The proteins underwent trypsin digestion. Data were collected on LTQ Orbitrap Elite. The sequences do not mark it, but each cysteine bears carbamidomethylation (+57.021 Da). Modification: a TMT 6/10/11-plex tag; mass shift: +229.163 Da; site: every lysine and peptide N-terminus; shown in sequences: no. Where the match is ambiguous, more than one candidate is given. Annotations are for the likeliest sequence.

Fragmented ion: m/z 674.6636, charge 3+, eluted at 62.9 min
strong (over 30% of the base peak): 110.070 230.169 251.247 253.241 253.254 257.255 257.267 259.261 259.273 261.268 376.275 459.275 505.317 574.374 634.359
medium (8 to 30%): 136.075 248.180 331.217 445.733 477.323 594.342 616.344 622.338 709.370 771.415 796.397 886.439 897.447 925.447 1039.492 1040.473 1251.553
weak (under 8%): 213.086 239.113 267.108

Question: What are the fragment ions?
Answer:
376.28	y1 +K
505.32	y2 +E
634.36	y3 +E
771.42	y4 +H
886.44	y5 +D
331.22	b1 +T
459.28	b2 +Q
622.34	b3 +Y
709.37	b4 +S
796.40	b5 +S
925.45	b6 +E
1039.49	b7 +N
616.34	y3-H2O
594.34	a3
897.45	a6
110.07	immonium H
136.08	immonium Y
230.17	whole tag

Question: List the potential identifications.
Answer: TQYSSENPDHEEK - very strong, 99%